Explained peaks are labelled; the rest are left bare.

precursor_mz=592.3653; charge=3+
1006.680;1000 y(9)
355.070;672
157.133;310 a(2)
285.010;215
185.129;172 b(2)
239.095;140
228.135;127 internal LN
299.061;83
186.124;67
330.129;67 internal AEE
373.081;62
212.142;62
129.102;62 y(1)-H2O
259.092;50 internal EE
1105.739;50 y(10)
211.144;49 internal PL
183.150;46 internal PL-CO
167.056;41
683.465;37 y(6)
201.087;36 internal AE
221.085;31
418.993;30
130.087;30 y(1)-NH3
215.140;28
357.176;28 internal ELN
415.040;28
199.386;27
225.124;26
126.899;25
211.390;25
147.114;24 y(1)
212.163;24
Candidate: LAEELNVPLLGRIPLK
How sure: 90%
Also possible: none in contention
PTMs: none | Formula: C82H143N21O22 | Calculated monoisotopic mass: 1774.0717 Da | Precursor error: +1.4 ppm | Intensity explained: 57% | Protein: Iron-sulfur cluster carrier protein (salA, P50863) | Location: 298-313 | Species: Bacillus subtilis | Residues whose order the peaks leave open: L1-A2, E3-N6, P8-L10, G11-L15

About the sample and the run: The sample originates from Bacillus subtilis subsp. subtilis str. 168. Recorded for this sample: strain: 168. Proteins were cut into peptides with trypsin. Spectra were acquired on Q Exactive.